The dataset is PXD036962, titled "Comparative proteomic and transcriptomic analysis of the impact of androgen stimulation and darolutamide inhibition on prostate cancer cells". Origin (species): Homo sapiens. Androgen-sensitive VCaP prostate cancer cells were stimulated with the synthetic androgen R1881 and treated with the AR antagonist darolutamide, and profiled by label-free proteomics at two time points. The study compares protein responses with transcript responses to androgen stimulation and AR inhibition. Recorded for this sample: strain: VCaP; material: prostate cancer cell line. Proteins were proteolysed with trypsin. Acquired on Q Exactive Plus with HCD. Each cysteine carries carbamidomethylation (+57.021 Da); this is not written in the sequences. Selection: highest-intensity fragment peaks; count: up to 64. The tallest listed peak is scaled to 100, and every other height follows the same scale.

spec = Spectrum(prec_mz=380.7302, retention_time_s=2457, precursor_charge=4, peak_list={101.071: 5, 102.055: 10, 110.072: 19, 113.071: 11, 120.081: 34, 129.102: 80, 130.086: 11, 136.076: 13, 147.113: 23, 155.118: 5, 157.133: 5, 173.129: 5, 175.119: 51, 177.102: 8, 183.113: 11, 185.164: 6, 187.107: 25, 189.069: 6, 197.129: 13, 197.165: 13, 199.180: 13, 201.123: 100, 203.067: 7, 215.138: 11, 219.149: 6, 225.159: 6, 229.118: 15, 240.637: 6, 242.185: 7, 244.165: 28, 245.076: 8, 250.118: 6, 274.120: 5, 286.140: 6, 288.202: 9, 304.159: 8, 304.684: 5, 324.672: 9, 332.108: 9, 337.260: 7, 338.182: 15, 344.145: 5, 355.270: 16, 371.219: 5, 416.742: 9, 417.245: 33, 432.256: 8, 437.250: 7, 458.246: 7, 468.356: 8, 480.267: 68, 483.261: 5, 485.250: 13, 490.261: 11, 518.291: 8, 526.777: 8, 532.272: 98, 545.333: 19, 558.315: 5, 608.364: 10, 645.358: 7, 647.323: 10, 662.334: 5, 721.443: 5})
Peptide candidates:
* KLILSDELKPAHR (0.99)
Modified residues: none
Chemical formula: C68H118N20O19
Share of listed intensity explained: 24%
Backbone bonds with an ion: 8 of 12
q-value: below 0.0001
Observed mass: 1518.892 Da
Order taken from the database: K1-L2, D6-E7, P10-H12
Fragment ions: 175.119 -> y1, 480.267 -> y4, 240.637 -> y4++, 608.364 -> y5, 304.684 -> y5++, 721.443 -> y6, 483.261 -> y8++, 526.777 -> y9++, 242.185 -> b2, 355.270 -> b3, 468.356 -> b4, 416.742 -> y7-H2O++, 225.159 -> b2-NH3, 337.260 -> b3-H2O, 332.108 -> int(SDE), 102.055 -> imm. E, 110.072 -> imm. H